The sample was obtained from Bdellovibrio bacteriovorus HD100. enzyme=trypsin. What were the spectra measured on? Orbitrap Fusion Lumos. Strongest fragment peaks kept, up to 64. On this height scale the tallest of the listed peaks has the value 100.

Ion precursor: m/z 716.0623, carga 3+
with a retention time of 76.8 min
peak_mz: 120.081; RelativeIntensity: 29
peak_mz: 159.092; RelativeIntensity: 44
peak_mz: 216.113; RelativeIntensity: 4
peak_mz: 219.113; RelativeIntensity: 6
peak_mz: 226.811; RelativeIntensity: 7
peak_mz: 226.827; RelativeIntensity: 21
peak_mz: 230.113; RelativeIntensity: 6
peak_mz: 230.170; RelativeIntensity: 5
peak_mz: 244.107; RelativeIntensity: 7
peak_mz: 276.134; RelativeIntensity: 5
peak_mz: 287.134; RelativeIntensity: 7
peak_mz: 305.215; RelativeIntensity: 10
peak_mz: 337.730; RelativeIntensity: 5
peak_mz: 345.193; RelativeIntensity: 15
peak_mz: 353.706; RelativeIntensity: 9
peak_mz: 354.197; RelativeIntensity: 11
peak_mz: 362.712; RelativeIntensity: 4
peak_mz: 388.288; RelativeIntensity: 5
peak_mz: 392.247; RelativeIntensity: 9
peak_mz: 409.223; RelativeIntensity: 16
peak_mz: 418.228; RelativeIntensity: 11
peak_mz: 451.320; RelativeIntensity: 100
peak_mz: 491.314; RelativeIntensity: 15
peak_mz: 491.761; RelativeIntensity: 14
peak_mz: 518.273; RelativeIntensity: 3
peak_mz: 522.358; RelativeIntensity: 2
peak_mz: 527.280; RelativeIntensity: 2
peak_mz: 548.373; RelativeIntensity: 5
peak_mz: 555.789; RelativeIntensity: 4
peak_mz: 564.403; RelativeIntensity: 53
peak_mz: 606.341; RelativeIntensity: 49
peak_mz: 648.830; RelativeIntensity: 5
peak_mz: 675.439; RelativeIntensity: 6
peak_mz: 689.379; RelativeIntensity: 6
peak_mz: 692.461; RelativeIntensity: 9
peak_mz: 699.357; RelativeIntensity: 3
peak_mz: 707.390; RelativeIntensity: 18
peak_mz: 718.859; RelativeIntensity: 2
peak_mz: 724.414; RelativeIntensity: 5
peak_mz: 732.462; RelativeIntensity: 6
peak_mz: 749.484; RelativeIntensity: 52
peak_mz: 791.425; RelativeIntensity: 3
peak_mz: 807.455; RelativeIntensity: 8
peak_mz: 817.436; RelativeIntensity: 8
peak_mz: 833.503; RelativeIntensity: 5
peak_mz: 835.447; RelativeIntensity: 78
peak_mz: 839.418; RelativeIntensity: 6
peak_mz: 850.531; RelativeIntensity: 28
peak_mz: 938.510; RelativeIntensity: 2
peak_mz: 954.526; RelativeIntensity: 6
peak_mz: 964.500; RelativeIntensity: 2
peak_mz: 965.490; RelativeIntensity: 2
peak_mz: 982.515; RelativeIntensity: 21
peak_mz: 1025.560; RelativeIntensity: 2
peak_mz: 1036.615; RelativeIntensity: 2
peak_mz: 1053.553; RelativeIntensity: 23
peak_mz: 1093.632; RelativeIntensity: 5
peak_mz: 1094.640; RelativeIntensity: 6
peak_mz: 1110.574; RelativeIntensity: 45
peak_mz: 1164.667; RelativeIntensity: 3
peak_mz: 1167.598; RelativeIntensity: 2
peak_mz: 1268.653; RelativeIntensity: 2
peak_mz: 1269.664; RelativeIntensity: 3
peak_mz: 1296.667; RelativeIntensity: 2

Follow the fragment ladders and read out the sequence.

From precursor m/z 716.0623 and charge 3+, the neutral mass comes to 2145.165 Da.

The y ladder begins at 19.018 (water plus a proton) and is read from the C-terminus:
y1 451.320: +432.302 = K(+304.21)
y2 564.403: +113.083 = L/I
y3 692.461: +128.058 = Q
y4 749.484: +57.023 = G
y5 850.531: +101.047 = T
y6 1036.615: +186.084 = W
y7 1093.632: +57.017 = G
y8 1164.667: +71.035 = A
What is left from the last y ion to MH+: 981.51 = an unresolved gap

Stepping through the b ions from the N-terminus, beginning from a proton (1.007):
b1 392.247: +391.240 = S with the terminal +304.21
b2 491.314: +99.067 = V
b3 606.341: +115.027 = D
b4 707.390: +101.049 = T
b5 835.447: +128.057 = Q
b6 982.515: +147.068 = F
b7 1053.553: +71.038 = A
b8 1110.574: +57.021 = G

The match is the peptide [TMTpro]-SVDTQFAGWTGQLK[TMTpro]. Its calculated mass is 2145.172 Da. The mass differences alone cannot distinguish L from I.

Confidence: very high
Assignments:
* 451.320 = y1
* 835.447 = b5
* 564.403 = y2
* 749.484 = y4
* 606.341 = b3
* 1110.574 = b8
* 159.092 = Imm-W
* 120.081 = Imm-F
* 850.531 = y5
* 1053.553 = b7
* 982.515 = b6
* 707.390 = b4
* 491.314 = b2
* 305.215 = tag ion
* 692.461 = y3
* 392.247 = b1
* 817.436 = b5-18
* 807.455 = a5
* 244.107 = internal GW
* 287.134 = internal TGQ
* 675.439 = y3-17
* 954.526 = a6
* 230.113 = internal TQ
* 689.379 = b4-18
* 1094.640 = y7 iso1
* 219.113 = internal FA
* 732.462 = y4-17
* 276.134 = internal QF
* 1093.632 = y7
* 833.503 = y5-17
* 216.113 = internal GW-28
* 1164.667 = y8
* 965.490 = b6-17
* 1036.615 = y6
* 964.500 = b6-18
* 1025.560 = a7